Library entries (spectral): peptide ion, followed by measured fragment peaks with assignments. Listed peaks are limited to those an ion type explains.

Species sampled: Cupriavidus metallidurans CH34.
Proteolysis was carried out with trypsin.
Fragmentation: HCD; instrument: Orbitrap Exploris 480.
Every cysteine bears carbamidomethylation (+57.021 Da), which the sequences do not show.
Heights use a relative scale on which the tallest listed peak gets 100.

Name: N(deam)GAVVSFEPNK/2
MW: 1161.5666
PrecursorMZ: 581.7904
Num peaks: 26
129.102 38 y1-18
130.086 11 y1-17
143.118 17 AV-28 internal
145.061 11 a2
147.113 20 y1
171.113 14 AV internal
173.055 47 b2
199.108 6 EP-28 internal
212.103 20 PN internal
216.098 26 a3
227.101 8 EP internal
235.109 5 SF internal
244.092 85 b3
244.128 6 y2-17
261.156 14 y2
277.118 6 FE internal
315.167 22 a4
340.199 8 y3-18
341.183 13 y3-17
343.160 21 b4
358.208 100 y3
469.241 14 y4-18
634.319 6 y5
721.351 35 y6
820.418 37 y7
919.485 12 y8
Assignment confidence: firm

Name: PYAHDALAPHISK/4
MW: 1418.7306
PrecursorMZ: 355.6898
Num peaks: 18
216.134 31 y2-18
233.127 55 a2
234.145 84 y2
261.123 22 b2
291.173 74 y5^2
292.627 64 b5^2
300.158 20 DAL internal
306.157 20 APH internal
324.131 67 AHD internal
328.145 55 b6^2
347.230 60 y3
363.535 39 y10^3
437.212 34 HDAL internal
484.287 53 y4
581.339 100 y5
652.376 36 y6
655.282 42 b6
839.402 39 b8
Assignment confidence: firm